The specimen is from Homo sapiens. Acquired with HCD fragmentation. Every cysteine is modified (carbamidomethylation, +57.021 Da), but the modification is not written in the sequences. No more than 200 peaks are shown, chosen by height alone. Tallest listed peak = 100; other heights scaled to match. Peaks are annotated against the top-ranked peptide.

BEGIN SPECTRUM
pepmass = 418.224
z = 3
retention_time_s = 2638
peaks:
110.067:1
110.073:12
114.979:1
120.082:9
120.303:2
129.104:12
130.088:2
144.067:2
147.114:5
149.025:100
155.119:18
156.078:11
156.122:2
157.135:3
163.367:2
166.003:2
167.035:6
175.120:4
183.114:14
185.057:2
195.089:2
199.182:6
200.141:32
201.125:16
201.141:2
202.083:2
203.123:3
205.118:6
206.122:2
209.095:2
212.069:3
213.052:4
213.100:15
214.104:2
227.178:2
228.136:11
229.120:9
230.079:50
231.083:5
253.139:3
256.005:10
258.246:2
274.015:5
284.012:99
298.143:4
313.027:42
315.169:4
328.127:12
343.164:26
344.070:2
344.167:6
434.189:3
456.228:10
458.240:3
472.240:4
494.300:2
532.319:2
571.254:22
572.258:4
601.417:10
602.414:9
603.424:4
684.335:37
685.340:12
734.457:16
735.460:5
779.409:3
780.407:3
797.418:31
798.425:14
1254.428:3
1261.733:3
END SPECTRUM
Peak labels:
- y1, 156.078
- y2, 213.100
- y3, 328.127
- y4, 456.228
- y5, 571.254
- y6, 684.335
- y7, 797.418
- b2, 229.120
- b3, 343.164
- y2-H2O, 195.089
- y7-H2O, 779.409
- a2, 201.125
- a3, 315.169
- immonium H, 110.073
- y2 iso1, 214.104
- b3 iso1, 344.167
- y5 iso1, 572.258
- y6 iso1, 685.340
- y7-H2O iso1, 780.407
- y7 iso1, 798.425
Rank 1: LDNILLDKDGH
Estimated confidence: very high
Molecular formula: C54H89N15O19 | Calculated mass: 1251.6459 Da | Share of listed intensity explained: 32% | Species: Homo sapiens | Observed mass: 1251.650 Da